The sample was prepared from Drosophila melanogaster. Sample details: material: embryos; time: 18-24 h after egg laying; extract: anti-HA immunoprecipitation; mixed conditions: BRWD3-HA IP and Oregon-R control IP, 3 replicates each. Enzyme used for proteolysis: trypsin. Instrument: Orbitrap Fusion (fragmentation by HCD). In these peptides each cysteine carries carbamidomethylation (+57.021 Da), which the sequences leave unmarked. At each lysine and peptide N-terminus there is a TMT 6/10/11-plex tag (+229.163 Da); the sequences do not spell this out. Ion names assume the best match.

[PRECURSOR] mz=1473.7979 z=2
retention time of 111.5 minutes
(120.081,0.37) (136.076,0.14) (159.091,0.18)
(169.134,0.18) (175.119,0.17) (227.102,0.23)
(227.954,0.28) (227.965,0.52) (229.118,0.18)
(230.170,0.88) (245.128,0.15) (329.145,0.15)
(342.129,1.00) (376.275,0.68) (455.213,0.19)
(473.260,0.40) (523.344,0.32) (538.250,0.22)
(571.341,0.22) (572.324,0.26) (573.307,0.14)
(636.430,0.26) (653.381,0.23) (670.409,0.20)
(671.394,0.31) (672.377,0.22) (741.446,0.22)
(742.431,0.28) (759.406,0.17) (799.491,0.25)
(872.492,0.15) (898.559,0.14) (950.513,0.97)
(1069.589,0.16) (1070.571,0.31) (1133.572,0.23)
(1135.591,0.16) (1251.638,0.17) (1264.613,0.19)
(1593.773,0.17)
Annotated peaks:
120.08,F immonium
136.08,Y immonium
230.17,whole tag
329.15,int. VND
376.28,y1
523.34,y2
571.34,b4
636.43,y3
653.38,b5-17
670.41,b5
741.45,b6
799.49,y4
898.56,y5
1069.59,b9
Top candidate: GANVVAVNDPFIDVNYMVYLFK (0.90)
Modified residues: only the fixed ones
Molecular formula: C133[13C]8H214N28[15N]2O36S
Matched intensity: 36%
Bonds covered: 9 of 21